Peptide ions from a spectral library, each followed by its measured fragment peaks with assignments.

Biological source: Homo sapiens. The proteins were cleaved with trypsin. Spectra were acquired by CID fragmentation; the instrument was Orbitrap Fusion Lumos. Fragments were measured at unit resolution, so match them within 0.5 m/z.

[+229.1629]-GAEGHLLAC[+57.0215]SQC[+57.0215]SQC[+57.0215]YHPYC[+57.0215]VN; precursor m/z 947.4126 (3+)
341.1, int 152 (b5++)
397.7, int 236 (b6++)
421.1, int 115
440.2, int 72
454.1, int 250 (b7++)
489.9, int 184 (b8++)
505.3, int 66
544.2, int 165 (b4)
555.8, int 114
569.9, int 116 (b9++)
604.2, int 125
613.0, int 85
635.3, int 93 (y5-NH3)
652.2, int 331 (y5)
668.6, int 66 (b11-H2O++)
677.3, int 171 (b11++)
681.3, int 264 (b5)
685.7, int 101
733.4, int 115
746.5, int 103
757.3, int 144 (b12++)
771.3, int 81 (y6-H2O)
789.3, int 162 (y6)
794.4, int 95 (b6)
799.8, int 72
800.8, int 102 (b13++)
817.1, int 152 (b19+++)
855.8, int 105 (b14-H2O++)
861.1, int 120
864.8, int 268 (b14++)
870.4, int 461 (b20+++)
873.0, int 597
894.0, int 193
897.5, int 169
899.5, int 130
903.4, int 831 (b21+++)
905.7, int 133
907.5, int 184 (b7)
911.2, int 154
914.0, int 68
915.6, int 208
929.4, int 115
930.6, int 120
932.1, int 89 (y14++)
935.1, int 80
936.0, int 135 (b15-H2O++)
978.6, int 84 (b8)
981.0, int 88
1023.9, int 66 (y16++)
1026.5, int 316 (b16++)
1072.9, int 67
1080.7, int 85 (y17++)
1095.1, int 1000 (b17++)
1112.4, int 151 (y8)
1138.6, int 76 (b9)
1224.9, int 230 (b19++)
1225.5, int 143
1240.4, int 111 (y9)
1327.5, int 229 (y10)
1354.8, int 64 (b21++)
1470.5, int 89 (y11-NH3)
1487.5, int 219 (y11)
1702.6, int 108 (y13)
1845.5, int 66
Probability correct: 0.99

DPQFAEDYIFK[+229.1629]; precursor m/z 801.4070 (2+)
323.1, int 27 (b3-H2O)
341.1, int 52 (b3)
376.3, int 292 (y1)
377.2, int 25 (y1 13C)
460.2, int 44 (a4)
473.3, int 31
488.2, int 149 (b4)
489.3, int 25 (b4 13C)
523.4, int 1000 (y2)
559.2, int 281 (b5)
573.3, int 31
635.6, int 29
636.4, int 413 (y3)
664.3, int 30
672.4, int 41
673.4, int 35
686.4, int 151 (y9-H2O++)
688.3, int 228 (b6)
690.4, int 38
695.4, int 129 (y9++)
734.4, int 26
735.4, int 37
737.3, int 44
739.2, int 36
743.9, int 130 (y10++)
763.2, int 28
768.2, int 82
769.4, int 62
770.5, int 62
771.4, int 34
773.7, int 72
774.8, int 37
779.3, int 58
780.1, int 86
781.1, int 39
783.4, int 176
784.5, int 38
785.3, int 80 (b7-H2O)
786.6, int 37
787.6, int 37
789.9, int 49
792.4, int 192 (p-H2O++)
850.4, int 26
874.9, int 25
914.6, int 303 (y5)
935.1, int 26
948.6, int 79
965.5, int 32
966.4, int 372 (b8)
967.2, int 30 (b8 13C)
986.0, int 30
1043.6, int 449 (y6)
1044.5, int 50 (y6 13C)
1051.4, int 31 (a9)
1061.4, int 44 (b9-H2O)
1078.6, int 27
1079.5, int 638 (b9)
1080.4, int 46 (b9 13C)
1113.6, int 28
1114.6, int 610 (y7)
1201.7, int 25
1226.5, int 283 (b10)
1227.3, int 39 (b10 13C)
1261.6, int 231 (y8)
Probability correct: 0.99